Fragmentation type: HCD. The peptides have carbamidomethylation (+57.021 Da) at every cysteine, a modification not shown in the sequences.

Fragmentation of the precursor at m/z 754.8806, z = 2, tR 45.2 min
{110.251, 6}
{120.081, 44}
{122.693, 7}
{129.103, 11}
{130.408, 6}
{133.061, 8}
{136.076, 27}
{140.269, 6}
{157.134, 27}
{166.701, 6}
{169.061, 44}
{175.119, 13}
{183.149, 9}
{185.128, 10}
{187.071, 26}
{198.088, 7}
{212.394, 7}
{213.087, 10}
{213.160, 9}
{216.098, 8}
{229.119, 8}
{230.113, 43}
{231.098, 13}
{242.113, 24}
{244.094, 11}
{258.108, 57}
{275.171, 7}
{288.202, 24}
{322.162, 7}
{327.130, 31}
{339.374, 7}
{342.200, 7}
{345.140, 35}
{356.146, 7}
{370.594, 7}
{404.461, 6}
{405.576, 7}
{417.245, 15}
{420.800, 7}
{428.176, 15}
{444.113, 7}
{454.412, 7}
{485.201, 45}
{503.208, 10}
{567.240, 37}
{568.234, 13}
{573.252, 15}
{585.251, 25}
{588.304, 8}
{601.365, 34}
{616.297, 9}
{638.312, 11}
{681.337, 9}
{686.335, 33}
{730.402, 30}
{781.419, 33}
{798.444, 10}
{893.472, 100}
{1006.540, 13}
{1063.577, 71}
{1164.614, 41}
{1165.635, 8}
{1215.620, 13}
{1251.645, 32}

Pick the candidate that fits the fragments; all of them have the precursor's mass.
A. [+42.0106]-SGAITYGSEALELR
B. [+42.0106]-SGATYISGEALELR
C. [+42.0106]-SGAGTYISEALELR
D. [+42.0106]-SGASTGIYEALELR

D
The b and y ions that match come to 8 for A, 8 for B, 8 for C and 14 for D.

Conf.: 99%
Marked peaks:
* 175.119 = y1
* 288.202 = y2
* 417.245 = y3
* 601.365 = y5
* 730.402 = y6
* 893.472 = y7
* 1063.577 = y9
* 1164.614 = y10
* 1251.645 = y11
* 187.071 = b2
* 258.108 = b3
* 345.140 = b4
* 503.208 = b6
* 616.297 = b7
* 169.061 = b2-H2O
* 327.130 = b4-H2O
* 428.176 = b5-H2O
* 485.201 = b6-H2O
* 230.113 = a3
* 157.134 = AL-CO internal
* 185.128 = AL internal
* 198.088 = GAS-H2O internal
* 216.098 = GAS internal
* 136.076 = Y immonium